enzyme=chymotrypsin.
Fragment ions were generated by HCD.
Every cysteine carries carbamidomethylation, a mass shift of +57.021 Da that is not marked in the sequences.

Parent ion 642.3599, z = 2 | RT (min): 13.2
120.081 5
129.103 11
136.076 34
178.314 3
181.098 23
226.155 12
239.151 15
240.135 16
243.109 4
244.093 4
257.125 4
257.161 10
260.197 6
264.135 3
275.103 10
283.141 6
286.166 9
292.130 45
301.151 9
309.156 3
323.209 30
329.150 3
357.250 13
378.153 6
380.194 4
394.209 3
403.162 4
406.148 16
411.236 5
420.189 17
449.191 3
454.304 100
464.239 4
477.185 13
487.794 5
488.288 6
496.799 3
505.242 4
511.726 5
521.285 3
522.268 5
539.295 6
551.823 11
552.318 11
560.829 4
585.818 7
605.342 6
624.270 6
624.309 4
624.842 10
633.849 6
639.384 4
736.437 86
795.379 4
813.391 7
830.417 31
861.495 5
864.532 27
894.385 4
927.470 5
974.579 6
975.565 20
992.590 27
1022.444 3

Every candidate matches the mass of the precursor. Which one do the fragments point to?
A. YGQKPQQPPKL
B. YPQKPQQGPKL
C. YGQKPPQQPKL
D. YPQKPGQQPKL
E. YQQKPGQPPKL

Answer: E
Matches among the b and y ions: 7 for A, 5 for B, 5 for C, 5 for D and 14 for E.

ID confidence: secure, 99%
Interpreted peaks: 454.304 is y4+ | 736.437 is y7+ | 292.130 is b2+ | 136.076 is immonium Y | 830.417 is b7+ | 323.209 is int PPK | 992.590 is y9+ | 864.532 is y8+ | 975.565 is y9-NH3+ | 420.189 is b3+ | 357.250 is y3+ | 226.155 is int KP | 552.318 is y10-NH3++ | 275.103 is b2-NH3+ | 257.161 is int QK | 813.391 is b7-NH3+ | 283.141 is int PGQ | 605.342 is int PGQPPK | 633.849 is p-NH3++ | 488.288 is y9-NH3++ | 260.197 is y2+ | 411.236 is int QKPG | 927.470 is b8+ | 403.162 is b3-NH3+ | 560.829 is y10++ | 464.239 is b8++ | 257.125 is int QQ | 639.384 is y6+ | 380.194 is int PGQP | 496.799 is y9++ | 264.135 is a2+